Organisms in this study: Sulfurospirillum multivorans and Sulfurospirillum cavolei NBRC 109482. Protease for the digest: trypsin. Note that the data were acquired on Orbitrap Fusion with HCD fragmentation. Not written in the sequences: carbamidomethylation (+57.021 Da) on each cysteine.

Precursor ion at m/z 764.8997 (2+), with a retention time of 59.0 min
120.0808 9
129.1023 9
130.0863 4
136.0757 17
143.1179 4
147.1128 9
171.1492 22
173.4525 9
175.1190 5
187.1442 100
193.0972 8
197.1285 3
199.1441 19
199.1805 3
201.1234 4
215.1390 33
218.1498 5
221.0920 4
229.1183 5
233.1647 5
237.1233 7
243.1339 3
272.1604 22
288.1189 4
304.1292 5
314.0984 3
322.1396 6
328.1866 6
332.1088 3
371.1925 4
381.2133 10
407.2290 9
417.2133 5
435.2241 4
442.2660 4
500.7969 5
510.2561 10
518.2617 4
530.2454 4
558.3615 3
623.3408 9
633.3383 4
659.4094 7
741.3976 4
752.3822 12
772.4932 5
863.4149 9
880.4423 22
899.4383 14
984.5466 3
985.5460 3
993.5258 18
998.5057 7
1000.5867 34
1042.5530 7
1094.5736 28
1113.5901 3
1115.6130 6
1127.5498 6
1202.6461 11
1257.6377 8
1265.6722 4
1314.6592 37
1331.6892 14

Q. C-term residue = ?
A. Lysine, K.

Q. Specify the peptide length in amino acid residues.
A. Length: 13 residues.

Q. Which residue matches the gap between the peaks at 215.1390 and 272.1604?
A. The step is 57.0214; glycine (G) has residue mass 57.0215 and matches it.

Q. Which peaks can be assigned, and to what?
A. y1 (147.11) | y2 (218.15) | y3 (381.21) | y4 (510.26) | y5 (623.34) | y6 (752.38) | y7 (880.44) | y8 (993.53) | y9 (1094.57) | y10 (1257.64) | y11 (1314.66) | b2 (215.14) | b3 (272.16) | b4 (435.22) | y1-H2O (129.10) | y1-NH3 (130.09) | y2-NH3 (201.12) | y7-NH3 (863.41) | b2-H2O (197.13) | b4-H2O (417.21) | b5-H2O (518.26) | a2 (187.14) | a4 (407.23) | internal-GY-CO (193.10) | internal-GY (221.09) | internal-EL (243.13) | internal-GYT-H2O (304.13) | internal-GYT (322.14) | internal-IQE (371.19) | imm. Y (136.08)

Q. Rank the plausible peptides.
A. TLGYTIQELEYAK
Confidence: secure, 99%
Probably mixed in: VVESDPMLTANILK (2+), giving b2 (199.14) | b3 (328.19) | b5 (530.25) | y5 (558.36) | y6 (659.41) | y7 (772.49) | y9 (1000.59) | y10 (1115.61) | y11 (1202.65) | y12 (1331.69)